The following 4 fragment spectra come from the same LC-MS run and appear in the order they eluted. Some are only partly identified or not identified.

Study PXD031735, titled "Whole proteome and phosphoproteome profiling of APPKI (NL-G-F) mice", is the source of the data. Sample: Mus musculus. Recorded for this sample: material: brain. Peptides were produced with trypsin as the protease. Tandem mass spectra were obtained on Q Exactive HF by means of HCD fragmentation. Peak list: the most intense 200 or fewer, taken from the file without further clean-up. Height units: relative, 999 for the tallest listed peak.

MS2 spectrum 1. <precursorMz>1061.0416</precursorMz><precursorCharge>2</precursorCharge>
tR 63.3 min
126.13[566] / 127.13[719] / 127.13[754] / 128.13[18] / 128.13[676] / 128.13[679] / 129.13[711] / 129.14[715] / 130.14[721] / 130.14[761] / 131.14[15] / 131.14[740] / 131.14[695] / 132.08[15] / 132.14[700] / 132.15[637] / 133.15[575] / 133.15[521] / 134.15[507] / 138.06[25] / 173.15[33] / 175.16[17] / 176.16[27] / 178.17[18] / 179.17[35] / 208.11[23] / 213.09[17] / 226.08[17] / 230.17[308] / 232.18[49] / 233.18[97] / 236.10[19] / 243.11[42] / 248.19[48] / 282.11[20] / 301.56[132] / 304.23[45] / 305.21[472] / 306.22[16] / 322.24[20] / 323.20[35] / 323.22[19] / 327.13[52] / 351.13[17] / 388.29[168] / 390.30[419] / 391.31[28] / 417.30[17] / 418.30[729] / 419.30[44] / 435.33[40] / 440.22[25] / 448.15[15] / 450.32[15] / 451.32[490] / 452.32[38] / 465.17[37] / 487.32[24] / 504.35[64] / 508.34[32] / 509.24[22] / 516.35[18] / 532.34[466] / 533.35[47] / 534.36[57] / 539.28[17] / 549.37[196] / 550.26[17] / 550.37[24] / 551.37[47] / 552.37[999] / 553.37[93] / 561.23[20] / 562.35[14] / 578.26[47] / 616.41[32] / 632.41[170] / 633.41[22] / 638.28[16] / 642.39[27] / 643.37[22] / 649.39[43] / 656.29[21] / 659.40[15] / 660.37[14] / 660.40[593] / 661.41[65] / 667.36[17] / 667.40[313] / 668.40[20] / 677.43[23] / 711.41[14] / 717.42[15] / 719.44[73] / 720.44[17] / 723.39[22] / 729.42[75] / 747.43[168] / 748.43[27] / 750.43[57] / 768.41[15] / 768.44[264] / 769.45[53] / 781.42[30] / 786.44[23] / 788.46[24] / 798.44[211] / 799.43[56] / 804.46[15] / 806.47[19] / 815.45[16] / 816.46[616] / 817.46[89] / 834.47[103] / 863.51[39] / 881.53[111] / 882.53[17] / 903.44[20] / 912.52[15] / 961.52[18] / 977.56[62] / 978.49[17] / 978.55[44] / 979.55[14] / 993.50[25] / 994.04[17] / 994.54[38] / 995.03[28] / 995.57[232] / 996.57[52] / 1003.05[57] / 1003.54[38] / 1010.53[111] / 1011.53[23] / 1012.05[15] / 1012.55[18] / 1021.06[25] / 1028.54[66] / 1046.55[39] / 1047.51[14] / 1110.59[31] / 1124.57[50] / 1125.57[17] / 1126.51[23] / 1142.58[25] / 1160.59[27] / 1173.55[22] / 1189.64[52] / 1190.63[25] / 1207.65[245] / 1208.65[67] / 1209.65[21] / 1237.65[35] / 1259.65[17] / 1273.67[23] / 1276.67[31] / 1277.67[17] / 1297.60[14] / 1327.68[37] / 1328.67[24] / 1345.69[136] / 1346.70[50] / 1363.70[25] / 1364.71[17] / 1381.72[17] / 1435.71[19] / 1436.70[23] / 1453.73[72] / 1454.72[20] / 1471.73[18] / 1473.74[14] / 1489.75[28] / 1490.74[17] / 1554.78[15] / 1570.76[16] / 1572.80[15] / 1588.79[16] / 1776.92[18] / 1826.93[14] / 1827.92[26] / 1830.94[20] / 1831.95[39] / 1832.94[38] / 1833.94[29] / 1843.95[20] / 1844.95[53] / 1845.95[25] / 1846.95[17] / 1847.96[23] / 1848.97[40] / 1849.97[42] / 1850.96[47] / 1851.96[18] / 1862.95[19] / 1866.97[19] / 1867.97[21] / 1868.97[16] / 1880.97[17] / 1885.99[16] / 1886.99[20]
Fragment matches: [(451.32, "y1"), (552.37, "y2"), (667.40, "y3"), (768.44, "y4"), (881.53, "y5"), (995.57, "y6"), (1110.59, "y7"), (1207.65, "y8"), (418.30, "b1"), (532.34, "b2"), (660.40, "b3"), (747.43, "b4"), (1126.51, "b7"), (534.36, "y2-H2O"), (649.39, "y3-H2O"), (750.43, "y4-H2O"), (863.51, "y5-H2O"), (977.56, "y6-H2O"), (978.55, "y6-NH3"), (1189.64, "y8-H2O"), (1276.67, "y9-H3PO4"), (1363.70, "y10-H3PO4"), (642.39, "b3-H2O"), (643.37, "b3-NH3"), (729.42, "b4-H2O"), (816.46, "b5-H3PO4"), (1028.54, "b7-H3PO4"), (1142.58, "b8-H3PO4"), (1471.73, "b11-H3PO4"), (1572.80, "b12-H3PO4"), (390.30, "a1"), (504.35, "a2"), (632.41, "a3"), (719.44, "a4"), (1012.05, "precursor-H3PO4++"), (213.09, "internal PD"), (243.11, "internal NQ"), (327.13, "internal PDN"), (440.22, "internal PDNL"), (656.29, "internal PDNLTD"), (305.21, "intact tag"), (126.13, "tag reporter"), (127.13, "tag reporter"), (127.13, "tag reporter"), (128.13, "tag reporter"), (128.13, "tag reporter"), (128.13, "tag reporter"), (129.13, "tag reporter"), (129.14, "tag reporter"), (130.14, "tag reporter"), (130.14, "tag reporter"), (131.14, "tag reporter"), (131.14, "tag reporter"), (131.14, "tag reporter"), (132.14, "tag reporter"), (132.15, "tag reporter"), (133.15, "tag reporter"), (133.15, "tag reporter"), (134.15, "tag reporter"), (306.22, "intact tag isotope"), (391.31, "a1 isotope"), (419.30, "b1 isotope"), (452.32, "y1 isotope"), (533.35, "b2 isotope"), (553.37, "y2 isotope"), (633.41, "a3 isotope"), (661.41, "b3 isotope"), (668.40, "y3 isotope"), (720.44, "a4 isotope"), (748.43, "b4 isotope"), (769.45, "y4 isotope"), (817.46, "b5-H3PO4 isotope"), (882.53, "y5 isotope"), (979.55, "y6-NH3 isotope"), (996.57, "y6 isotope"), (1012.55, "precursor-H3PO4++ isotope"), (1208.65, "y8 isotope"), (1209.65, "y8 2nd isotope"), (1277.67, "y9-H3PO4 isotope"), (1364.71, "y10-H3PO4 isotope")]
Best candidate: (tmtpro)-LNQSS(ph)PDNLTDTK(tmtpro), confident, 99%
Precursor neutral mass: 2120.069 Da
Residues the ladder does not order: none

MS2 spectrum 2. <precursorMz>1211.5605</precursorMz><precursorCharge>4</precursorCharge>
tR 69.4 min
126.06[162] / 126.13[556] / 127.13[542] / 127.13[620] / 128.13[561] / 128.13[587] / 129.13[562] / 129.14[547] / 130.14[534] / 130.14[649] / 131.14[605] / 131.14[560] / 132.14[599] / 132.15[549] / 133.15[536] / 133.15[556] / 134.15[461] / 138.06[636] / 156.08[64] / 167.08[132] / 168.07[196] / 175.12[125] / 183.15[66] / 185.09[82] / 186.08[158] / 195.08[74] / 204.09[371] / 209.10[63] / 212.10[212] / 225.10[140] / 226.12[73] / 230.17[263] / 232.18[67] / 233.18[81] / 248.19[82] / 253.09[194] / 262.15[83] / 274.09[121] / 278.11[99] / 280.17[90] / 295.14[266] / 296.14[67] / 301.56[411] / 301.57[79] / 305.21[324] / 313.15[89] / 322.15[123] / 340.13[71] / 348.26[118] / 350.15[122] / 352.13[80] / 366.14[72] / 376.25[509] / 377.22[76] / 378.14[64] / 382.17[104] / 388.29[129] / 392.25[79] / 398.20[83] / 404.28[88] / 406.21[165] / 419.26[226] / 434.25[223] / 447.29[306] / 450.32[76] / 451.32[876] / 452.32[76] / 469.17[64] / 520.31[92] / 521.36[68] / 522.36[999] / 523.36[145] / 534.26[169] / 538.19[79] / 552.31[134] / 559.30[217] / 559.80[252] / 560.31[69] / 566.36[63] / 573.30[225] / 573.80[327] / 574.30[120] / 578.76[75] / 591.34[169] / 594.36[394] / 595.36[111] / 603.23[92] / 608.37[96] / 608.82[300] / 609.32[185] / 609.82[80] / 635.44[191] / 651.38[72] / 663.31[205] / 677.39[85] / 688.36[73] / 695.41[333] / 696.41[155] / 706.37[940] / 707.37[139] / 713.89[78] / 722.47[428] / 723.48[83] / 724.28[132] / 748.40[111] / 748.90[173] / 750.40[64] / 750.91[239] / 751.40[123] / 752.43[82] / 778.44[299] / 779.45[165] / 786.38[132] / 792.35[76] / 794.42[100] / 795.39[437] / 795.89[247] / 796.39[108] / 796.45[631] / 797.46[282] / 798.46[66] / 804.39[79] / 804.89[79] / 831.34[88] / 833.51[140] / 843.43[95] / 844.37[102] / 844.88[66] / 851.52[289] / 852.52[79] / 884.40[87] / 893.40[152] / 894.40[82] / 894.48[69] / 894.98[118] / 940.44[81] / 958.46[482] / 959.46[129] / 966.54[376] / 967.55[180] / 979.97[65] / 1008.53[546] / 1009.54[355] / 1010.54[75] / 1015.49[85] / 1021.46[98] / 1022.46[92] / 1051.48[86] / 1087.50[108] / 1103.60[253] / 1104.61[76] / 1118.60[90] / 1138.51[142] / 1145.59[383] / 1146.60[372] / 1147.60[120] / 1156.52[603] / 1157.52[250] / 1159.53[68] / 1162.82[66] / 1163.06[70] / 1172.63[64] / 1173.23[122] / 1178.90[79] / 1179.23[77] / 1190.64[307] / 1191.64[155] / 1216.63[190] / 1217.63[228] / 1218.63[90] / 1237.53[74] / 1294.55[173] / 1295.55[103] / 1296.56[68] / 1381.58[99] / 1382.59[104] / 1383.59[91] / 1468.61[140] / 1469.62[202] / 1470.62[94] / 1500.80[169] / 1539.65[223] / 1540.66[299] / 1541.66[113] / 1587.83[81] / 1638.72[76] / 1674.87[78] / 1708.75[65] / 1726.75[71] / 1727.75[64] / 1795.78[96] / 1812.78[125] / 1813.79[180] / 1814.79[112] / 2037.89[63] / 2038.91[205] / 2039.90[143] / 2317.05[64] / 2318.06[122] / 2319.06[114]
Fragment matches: [(451.32, "y1"), (522.36, "y2"), (635.44, "y3"), (722.47, "y4"), (851.52, "y5"), (966.54, "y6"), (1103.60, "y7"), (552.31, "y7++"), (1190.64, "y8"), (1500.80, "y11"), (750.91, "y11++"), (1587.83, "y12"), (794.42, "y12++"), (1674.87, "y13"), (894.48, "y14++"), (1008.53, "y16++"), (419.26, "b1"), (520.31, "b2"), (591.34, "b3"), (706.37, "b4"), (843.43, "b5"), (958.46, "b6"), (1087.50, "b7"), (833.51, "y5-H2O"), (1172.63, "y8-H2O"), (688.36, "b4-H2O"), (940.44, "b6-H2O"), (1156.52, "b8-H3PO4"), (578.76, "b8-H3PO4++"), (844.37, "b12-H3PO4++"), (340.13, "internal SHD"), (398.20, "internal SPNV"), (469.17, "internal SHDE"), (603.23, "internal PSSESD"), (305.21, "intact tag"), (126.13, "tag reporter"), (127.13, "tag reporter"), (127.13, "tag reporter"), (128.13, "tag reporter"), (128.13, "tag reporter"), (129.13, "tag reporter"), (129.14, "tag reporter"), (130.14, "tag reporter"), (130.14, "tag reporter"), (131.14, "tag reporter"), (131.14, "tag reporter"), (132.14, "tag reporter"), (132.15, "tag reporter"), (133.15, "tag reporter"), (133.15, "tag reporter"), (134.15, "tag reporter"), (452.32, "y1 isotope"), (523.36, "y2 isotope"), (707.37, "b4 isotope"), (723.48, "y4 isotope"), (751.40, "y11++ isotope"), (844.88, "b12-H3PO4++ isotope"), (852.52, "y5 isotope"), (894.98, "y14++ isotope"), (959.46, "b6 isotope"), (967.55, "y6 isotope"), (1104.61, "y7 isotope"), (1157.52, "b8-H3PO4 isotope"), (1191.64, "y8 isotope")]
Best candidate: (tmtpro)-NTADHDES(ph)PPRT(ph)PTGNAPSSESDIDISSPNVSHDESIAK(tmtpro), likely, 70%
Precursor neutral mass: 4842.213 Da

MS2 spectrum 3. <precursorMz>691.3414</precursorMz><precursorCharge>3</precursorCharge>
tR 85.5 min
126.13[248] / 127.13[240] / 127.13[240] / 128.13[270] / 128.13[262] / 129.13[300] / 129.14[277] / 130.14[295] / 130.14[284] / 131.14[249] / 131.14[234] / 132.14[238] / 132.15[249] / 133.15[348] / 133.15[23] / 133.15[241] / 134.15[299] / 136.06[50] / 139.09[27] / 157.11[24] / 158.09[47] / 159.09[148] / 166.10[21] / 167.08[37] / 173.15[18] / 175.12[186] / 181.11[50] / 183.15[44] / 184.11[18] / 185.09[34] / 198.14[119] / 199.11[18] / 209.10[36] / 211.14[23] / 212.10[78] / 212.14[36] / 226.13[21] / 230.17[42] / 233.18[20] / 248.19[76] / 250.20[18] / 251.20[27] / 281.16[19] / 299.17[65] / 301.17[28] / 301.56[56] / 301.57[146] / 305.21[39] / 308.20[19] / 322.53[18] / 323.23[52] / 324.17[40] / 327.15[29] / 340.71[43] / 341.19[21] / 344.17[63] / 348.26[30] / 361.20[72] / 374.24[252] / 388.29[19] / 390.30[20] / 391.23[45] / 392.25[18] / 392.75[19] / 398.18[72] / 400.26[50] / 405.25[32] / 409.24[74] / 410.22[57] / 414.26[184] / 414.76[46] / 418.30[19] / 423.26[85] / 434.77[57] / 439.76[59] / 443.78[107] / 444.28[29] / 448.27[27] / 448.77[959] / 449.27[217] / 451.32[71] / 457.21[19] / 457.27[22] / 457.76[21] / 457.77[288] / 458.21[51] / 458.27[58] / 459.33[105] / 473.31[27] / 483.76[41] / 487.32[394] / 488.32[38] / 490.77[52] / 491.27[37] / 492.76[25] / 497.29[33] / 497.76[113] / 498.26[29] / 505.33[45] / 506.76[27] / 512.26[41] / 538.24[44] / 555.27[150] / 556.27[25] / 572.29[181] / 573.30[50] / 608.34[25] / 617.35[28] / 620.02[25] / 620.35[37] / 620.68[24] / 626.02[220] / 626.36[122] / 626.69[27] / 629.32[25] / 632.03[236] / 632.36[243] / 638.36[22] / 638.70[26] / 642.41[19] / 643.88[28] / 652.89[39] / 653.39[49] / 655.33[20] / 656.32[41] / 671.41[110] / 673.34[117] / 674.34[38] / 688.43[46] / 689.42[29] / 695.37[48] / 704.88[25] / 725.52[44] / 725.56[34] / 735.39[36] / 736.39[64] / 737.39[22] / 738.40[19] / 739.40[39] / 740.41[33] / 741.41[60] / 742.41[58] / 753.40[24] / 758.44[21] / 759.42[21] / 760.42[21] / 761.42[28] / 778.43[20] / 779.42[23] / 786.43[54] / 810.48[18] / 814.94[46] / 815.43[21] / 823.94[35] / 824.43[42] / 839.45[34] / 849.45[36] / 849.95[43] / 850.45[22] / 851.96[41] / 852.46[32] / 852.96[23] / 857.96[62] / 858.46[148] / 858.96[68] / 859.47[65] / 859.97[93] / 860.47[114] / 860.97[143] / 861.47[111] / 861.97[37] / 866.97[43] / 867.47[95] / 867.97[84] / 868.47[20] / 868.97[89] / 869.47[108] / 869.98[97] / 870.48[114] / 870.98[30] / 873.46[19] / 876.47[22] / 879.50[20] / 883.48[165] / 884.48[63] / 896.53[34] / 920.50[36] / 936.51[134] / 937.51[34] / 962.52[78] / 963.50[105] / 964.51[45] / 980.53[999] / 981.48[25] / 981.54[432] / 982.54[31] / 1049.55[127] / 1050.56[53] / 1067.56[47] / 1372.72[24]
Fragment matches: [(175.12, "y1"), (361.20, "y2"), (572.29, "y4"), (673.34, "y5"), (786.43, "y6"), (883.48, "y7"), (980.53, "y8"), (490.77, "y8++"), (157.11, "y1-H2O"), (158.09, "y1-NH3"), (344.17, "y2-NH3"), (458.21, "y3-NH3"), (555.27, "y4-NH3"), (655.33, "y5-H2O"), (656.32, "y5-NH3"), (962.52, "y8-H2O"), (963.50, "y8-NH3"), (1049.55, "y9-H3PO4"), (695.37, "y12-H3PO4++"), (487.32, "b2-H3PO4"), (671.41, "b4-H3PO4"), (414.26, "b5-H3PO4++"), (497.76, "b6-H3PO4++"), (308.20, "internal PPI"), (341.19, "internal PSR"), (398.18, "internal PNW"), (409.24, "internal PPIT"), (159.09, "immonium W"), (305.21, "intact tag"), (126.13, "tag reporter"), (127.13, "tag reporter"), (127.13, "tag reporter"), (128.13, "tag reporter"), (128.13, "tag reporter"), (129.13, "tag reporter"), (129.14, "tag reporter"), (130.14, "tag reporter"), (130.14, "tag reporter"), (131.14, "tag reporter"), (131.14, "tag reporter"), (132.14, "tag reporter"), (132.15, "tag reporter"), (133.15, "tag reporter"), (133.15, "tag reporter"), (133.15, "tag reporter"), (134.15, "tag reporter"), (414.76, "b5-H3PO4++ isotope"), (488.32, "b2-H3PO4 isotope"), (491.27, "y8++ isotope"), (498.26, "b6-H3PO4++ isotope"), (556.27, "y4-NH3 isotope"), (573.30, "y4 isotope"), (674.34, "y5 isotope"), (884.48, "y7 isotope"), (964.51, "y8-NH3 isotope"), (981.54, "y8 isotope"), (982.54, "y8 2nd isotope"), (1050.56, "y9-H3PO4 isotope")]
Best candidate: (tmtpro)-S(ph)LPSRS(ph)PPITPNWR, probable, 90% or (tmtpro)-SLPS(ph)RS(ph)PPITPNWR, unlikely, 10%
These differ only in where the modification sits.
Precursor neutral mass: 2071.002 Da
Residues the ladder does not order: S1-S6, P11-N12

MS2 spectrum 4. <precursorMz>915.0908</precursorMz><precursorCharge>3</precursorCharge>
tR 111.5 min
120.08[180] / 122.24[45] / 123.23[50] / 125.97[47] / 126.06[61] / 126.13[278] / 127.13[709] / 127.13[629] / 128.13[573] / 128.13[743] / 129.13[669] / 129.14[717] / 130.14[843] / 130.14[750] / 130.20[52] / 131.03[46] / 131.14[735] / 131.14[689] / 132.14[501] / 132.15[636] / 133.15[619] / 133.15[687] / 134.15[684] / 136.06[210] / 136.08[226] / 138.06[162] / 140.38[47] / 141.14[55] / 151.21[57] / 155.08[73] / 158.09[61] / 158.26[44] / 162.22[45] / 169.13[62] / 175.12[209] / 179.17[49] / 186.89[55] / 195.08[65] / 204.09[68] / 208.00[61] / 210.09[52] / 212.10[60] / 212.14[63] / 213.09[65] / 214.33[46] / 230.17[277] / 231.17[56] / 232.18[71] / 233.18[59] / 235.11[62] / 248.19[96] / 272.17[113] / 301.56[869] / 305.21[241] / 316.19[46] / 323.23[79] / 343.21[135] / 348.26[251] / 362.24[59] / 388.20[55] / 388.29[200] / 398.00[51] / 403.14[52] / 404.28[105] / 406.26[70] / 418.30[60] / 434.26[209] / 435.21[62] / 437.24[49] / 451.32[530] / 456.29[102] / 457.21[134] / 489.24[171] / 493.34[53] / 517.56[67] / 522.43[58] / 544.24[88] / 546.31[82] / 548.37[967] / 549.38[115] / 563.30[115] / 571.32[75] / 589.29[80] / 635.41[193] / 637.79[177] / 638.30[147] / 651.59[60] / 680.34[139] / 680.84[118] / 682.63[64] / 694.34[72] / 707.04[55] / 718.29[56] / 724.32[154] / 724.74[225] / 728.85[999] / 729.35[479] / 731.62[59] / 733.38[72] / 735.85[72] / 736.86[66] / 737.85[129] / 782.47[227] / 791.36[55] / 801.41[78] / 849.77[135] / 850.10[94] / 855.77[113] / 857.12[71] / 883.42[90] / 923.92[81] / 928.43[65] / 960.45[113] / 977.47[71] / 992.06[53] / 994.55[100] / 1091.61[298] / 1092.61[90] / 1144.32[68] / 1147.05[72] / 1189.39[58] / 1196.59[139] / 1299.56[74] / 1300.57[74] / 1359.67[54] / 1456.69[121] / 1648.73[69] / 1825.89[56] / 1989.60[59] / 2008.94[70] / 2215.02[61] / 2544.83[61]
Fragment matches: [(451.32, "y1"), (548.37, "y2"), (635.41, "y3"), (782.47, "y4"), (994.55, "y6"), (1091.61, "y7"), (546.31, "y7++"), (434.26, "b1"), (563.30, "b2"), (724.32, "b3"), (977.47, "b5"), (489.24, "b5++"), (960.45, "b5-NH3"), (637.79, "b8-H3PO4++"), (694.34, "b9-H3PO4++"), (406.26, "a1"), (457.21, "internal PPDF"), (544.24, "internal PPDFS"), (120.08, "immonium F"), (305.21, "intact tag"), (126.13, "tag reporter"), (127.13, "tag reporter"), (127.13, "tag reporter"), (128.13, "tag reporter"), (128.13, "tag reporter"), (129.13, "tag reporter"), (129.14, "tag reporter"), (130.14, "tag reporter"), (130.14, "tag reporter"), (131.14, "tag reporter"), (131.14, "tag reporter"), (132.14, "tag reporter"), (132.15, "tag reporter"), (133.15, "tag reporter"), (133.15, "tag reporter"), (134.15, "tag reporter"), (549.38, "y2 isotope"), (638.30, "b8-H3PO4++ isotope"), (1092.61, "y7 isotope")]
Best candidate: [+304.2071]-EEC[+58.0055]PRPMS[+79.9663]IS[+79.9663]PPDFSPK[+304.2071], probable, 90%
Precursor neutral mass: 2742.251 Da